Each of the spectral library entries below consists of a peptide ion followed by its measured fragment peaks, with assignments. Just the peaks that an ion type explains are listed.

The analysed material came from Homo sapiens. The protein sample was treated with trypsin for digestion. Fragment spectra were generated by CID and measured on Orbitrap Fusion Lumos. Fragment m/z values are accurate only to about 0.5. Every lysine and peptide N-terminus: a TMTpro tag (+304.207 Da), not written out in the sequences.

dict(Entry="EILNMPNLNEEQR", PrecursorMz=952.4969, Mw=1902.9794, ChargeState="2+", moz=[434.27, 547.27, 660.20, 774.40, 905.47, 943.53, 982.47, 999.40, 1000.33, 1244.40, 1357.53, 1470.53, 1471.53, 1472.53, 1601.67], abundance=[29.5, 34.8, 32.0, 37.1, 63.9, 21.3, 40.7, 100.0, 24.5, 49.8, 44.5, 39.8, 18.9, 28.6, 23.0], label=["b1", "b2", "b3", "b4", "b5", "prec-18^2+", "y8-17", "y8", "y8 isotope", "y10", "y11", "y12", "y12 isotope", "b10", "b11"])
Confidence: 99%